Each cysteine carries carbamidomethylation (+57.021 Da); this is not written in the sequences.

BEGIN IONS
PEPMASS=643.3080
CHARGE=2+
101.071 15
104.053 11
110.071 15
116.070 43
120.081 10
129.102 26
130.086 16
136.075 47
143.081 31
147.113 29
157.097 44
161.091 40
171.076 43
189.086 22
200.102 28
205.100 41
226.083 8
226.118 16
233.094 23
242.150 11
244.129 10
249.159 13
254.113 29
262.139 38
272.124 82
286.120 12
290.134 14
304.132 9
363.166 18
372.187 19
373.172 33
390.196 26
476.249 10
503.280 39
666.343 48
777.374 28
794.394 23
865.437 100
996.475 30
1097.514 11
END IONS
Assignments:
101.071 imm. Q
104.053 imm. M
129.102 y1-H2O
130.086 y1-NH3
136.075 imm. Y
147.113 y1
161.091 a2
171.076 b2-H2O
189.086 b2
200.102 int(AQ)
205.100 int(TM-CO)
233.094 int(TM)
242.150 int(LQ)
244.129 y2-H2O
262.139 y2
272.124 b3-H2O
286.120 int(TMA-H2O)
290.134 b3
304.132 int(TMA)
363.166 int(AQY)
372.187 y3-H2O
373.172 y3-NH3
390.196 y3
476.249 int(AQYL)
503.280 y4
666.343 y5
777.374 y6-NH3
794.394 y6
865.437 y7
996.475 y8
1097.514 y9
Possible sequences:
#1 STTMAQYLQDK, 0.99
Molecular formula: C54H88N14O20S
Calculated monoisotopic mass: 1284.6020 Da
Matched intensity: 81%
Bonds covered: 9 of 10
Measured neutral mass: 1284.601 Da

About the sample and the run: Digestion enzyme: trypsin. Note that the instrument was Q Exactive. The peak lists were processed by MaxQuant, which moves fragments of known charge to their 1+ m/z.